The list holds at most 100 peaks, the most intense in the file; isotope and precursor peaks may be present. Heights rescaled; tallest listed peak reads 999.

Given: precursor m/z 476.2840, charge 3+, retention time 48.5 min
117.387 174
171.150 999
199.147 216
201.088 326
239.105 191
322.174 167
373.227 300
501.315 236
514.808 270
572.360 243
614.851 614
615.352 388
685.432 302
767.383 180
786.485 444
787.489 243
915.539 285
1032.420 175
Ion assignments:
y3 +PTR 373.227
y4 +K 501.315
y5 +A 572.360
y6 +L 685.432
y7 +T 786.485
y8 +E 915.539
y9²⁺ +L 514.808
y11²⁺ +AE 614.851
b2 +VV 199.147
a2 171.150
int(AE) 201.088
y11²⁺+i 615.352
y7+i 787.489
Possible identities:
#1 VVAELETLAKPTR (firm)
PTMs: none
Formula: C63H111N17O20
Intensity explained: 85%
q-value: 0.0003
From protein: Chaperonin GroEL (groL, A0A4V0YRB5)

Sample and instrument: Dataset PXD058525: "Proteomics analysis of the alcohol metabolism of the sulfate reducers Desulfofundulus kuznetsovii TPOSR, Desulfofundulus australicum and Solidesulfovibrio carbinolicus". Sample details: material: cells; genotype: wild type; treatment: electron donor: ethanol; dose: 20 mM; medium: sulfate basal medium with cobalt and vitamin B12; time: mid-exponential phase. The peptides come from proteins digested with trypsin. For these measurements the instrument was Orbitrap Exploris 480 and fragmentation was done by HCD.